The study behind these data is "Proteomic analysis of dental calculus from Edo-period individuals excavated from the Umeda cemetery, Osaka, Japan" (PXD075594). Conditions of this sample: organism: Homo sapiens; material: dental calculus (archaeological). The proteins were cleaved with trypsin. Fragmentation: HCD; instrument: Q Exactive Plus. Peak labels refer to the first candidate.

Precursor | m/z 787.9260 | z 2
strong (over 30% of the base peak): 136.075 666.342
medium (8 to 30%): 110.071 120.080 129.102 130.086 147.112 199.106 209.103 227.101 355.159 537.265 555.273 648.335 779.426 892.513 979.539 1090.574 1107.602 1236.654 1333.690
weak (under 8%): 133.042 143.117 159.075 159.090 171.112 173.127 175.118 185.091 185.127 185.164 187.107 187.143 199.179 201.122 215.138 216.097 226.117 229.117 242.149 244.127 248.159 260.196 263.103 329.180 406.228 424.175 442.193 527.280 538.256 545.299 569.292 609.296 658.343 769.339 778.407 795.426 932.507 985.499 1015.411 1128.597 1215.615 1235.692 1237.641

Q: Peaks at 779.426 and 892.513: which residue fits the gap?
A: A residue mass of 113.084, that of leucine or isoleucine (L/I), matches the observed gap of 113.087.

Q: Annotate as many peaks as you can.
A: [(147.11, "y1"), (248.16, "y2"), (406.23, "y4"), (569.29, "y5"), (666.34, "y6"), (779.43, "y7"), (892.51, "y8"), (979.54, "y9"), (1107.60, "y10"), (1333.69, "y12"), (242.15, "b3"), (129.10, "y1-H2O"), (130.09, "y1-NH3"), (648.34, "y6-H2O"), (1090.57, "y10-NH3"), (545.30, "y10-H2O²⁺"), (658.34, "y12-H2O²⁺"), (778.41, "b8-H2O"), (143.12, "GI-CO internal"), (159.08, "GT internal"), (171.11, "GI internal"), (173.13, "SL-CO internal"), (199.11, "PE-CO internal"), (201.12, "SL internal"), (216.10, "QS internal"), (227.10, "PE internal"), (329.18, "QSL internal"), (355.16, "PEQ internal"), (442.19, "PEQS internal"), (555.27, "PEQSL internal"), (136.08, "Imm-Y")]

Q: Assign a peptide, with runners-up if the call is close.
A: AGIPEQSLIPYGTTK
Conf.: 0.99

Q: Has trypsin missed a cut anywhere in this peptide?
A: None were missed.

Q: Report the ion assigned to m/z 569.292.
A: The peak at m/z 569.292 is y5: the last 5 residues (YGTTK), charge 1+.

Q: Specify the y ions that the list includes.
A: y1, y2, y4, y5, y6, y7, y8, y9, y10 and y12.